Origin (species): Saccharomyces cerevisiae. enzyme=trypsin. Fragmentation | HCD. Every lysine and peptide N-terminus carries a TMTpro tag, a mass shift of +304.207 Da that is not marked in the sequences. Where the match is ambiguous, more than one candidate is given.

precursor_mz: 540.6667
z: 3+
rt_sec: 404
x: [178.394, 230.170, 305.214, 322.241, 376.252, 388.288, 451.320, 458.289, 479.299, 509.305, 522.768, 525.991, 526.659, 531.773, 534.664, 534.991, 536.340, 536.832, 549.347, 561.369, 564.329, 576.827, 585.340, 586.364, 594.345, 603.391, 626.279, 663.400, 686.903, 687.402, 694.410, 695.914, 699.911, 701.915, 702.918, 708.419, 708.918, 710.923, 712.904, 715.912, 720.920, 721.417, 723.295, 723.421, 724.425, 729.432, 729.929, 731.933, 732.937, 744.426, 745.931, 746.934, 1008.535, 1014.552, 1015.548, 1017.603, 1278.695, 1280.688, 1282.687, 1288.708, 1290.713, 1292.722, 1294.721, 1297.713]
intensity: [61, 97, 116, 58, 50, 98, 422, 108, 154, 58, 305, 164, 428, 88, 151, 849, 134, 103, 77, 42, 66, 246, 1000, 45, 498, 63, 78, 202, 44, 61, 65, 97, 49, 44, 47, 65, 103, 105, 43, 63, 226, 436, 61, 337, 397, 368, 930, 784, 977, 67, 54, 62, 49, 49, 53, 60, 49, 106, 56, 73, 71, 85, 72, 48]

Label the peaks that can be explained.
305.214: intact tag
376.252: b_1
451.320: y_1
479.299: b_6^2+
509.305: y_6^2+
534.664: precursor-H2O^3+
534.991: precursor-NH3^3+
576.827: b_8-NH3^2+
585.340: b_8^2+
586.364: b_3-NH3
603.391: b_3
663.400: y_3
1017.603: y_6

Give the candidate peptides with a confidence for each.
AARPTRPDK (0.90)

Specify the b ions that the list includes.
b1, b3, b6 and b8.

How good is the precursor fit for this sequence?
Using the theoretical m/z of 540.6661, one obtains an error of +1.1 ppm.

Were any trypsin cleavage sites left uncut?
None present.

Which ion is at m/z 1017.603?
The signal at m/z 1017.603 corresponds to y_6, namely the last 6 residues (PTRPDK), charge 1+.